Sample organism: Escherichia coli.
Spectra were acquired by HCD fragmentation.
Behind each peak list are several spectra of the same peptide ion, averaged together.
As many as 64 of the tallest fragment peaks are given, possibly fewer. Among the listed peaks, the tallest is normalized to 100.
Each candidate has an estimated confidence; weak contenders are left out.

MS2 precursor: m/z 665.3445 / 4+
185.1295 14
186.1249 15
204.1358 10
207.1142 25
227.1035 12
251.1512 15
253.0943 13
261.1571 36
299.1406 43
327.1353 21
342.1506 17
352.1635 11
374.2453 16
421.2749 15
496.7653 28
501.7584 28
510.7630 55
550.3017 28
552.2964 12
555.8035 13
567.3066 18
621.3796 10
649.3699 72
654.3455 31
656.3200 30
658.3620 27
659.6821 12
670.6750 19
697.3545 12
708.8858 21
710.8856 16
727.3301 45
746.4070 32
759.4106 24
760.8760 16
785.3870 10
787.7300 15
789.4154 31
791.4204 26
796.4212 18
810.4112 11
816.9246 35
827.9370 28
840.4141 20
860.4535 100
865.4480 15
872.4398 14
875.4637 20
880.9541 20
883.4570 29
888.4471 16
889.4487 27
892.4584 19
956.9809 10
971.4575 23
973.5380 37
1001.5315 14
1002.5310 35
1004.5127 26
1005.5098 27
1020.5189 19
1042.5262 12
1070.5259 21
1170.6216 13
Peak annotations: y2 = 261.1571; y6 = 785.3870; y8 = 1042.5262; y9 = 1170.6216; y10++ = 654.3455; y11++ = 710.8856; y13++ = 827.9370; y13+++ = 552.2964; y14++ = 892.4584; y15++ = 956.9809; y16++ = 1005.5098; y16+++ = 670.6750; y19+++ = 787.7300; b2 = 185.1295; b5 = 550.3017; b6 = 649.3699; b8 = 875.4637; b9 = 1004.5127; y14-H2O++ = 883.4570; a6 = 621.3796; HDV internal = 352.1635
Top candidate: ALIHDVPEEYAIHKEKEFTFNK, 99%
Theoretical neutral mass: 2657.3490 Da
Taxon: Escherichia coli
Order not shown by the fragments: A1-L2, H4-D5, Y10-A11, E15-K16, E17-F20, N21-K22